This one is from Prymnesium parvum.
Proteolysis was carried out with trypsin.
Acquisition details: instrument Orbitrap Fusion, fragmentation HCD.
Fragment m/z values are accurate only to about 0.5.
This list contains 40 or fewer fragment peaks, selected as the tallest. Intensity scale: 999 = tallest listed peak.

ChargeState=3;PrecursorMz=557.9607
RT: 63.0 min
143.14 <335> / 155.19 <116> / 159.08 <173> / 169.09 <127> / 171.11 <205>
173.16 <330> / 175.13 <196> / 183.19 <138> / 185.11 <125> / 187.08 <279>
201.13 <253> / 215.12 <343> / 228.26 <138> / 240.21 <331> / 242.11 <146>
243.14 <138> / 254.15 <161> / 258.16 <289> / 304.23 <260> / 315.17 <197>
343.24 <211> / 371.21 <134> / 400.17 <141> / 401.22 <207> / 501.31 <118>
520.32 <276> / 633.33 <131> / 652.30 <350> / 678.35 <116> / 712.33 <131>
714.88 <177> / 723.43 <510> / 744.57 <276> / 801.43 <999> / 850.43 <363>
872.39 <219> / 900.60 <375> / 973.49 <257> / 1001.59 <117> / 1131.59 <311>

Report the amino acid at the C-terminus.
Arginine, i.e. R.

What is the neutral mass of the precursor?
1670.860 Da, where the mass equals 3 times (m/z − 1.00728).

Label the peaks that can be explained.
175.13 y1; 633.33 y5; 801.43 y7; 872.39 y8; 973.49 y9; 1131.59 y11; 201.13 b2; 258.16 b3; 371.21 b4; 315.17 y3-18; 183.19 b2-18; 240.21 b3-18; 173.16 a2; 401.22 y7^2 or b9^2; 520.32 b12^2 or y16^3

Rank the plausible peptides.
ISGLGLSATAPAYHSAR [99%]

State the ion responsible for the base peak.
m/z 801.43 is y7: the last 7 residues (PAYHSAR), charge 1+.

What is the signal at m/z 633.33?
m/z 633.33 is identified as y5, representing the last 5 residues (YHSAR), charge 1+.

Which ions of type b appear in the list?
b2, b3 and b4.

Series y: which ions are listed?
y1, y5, y7, y8, y9 and y11.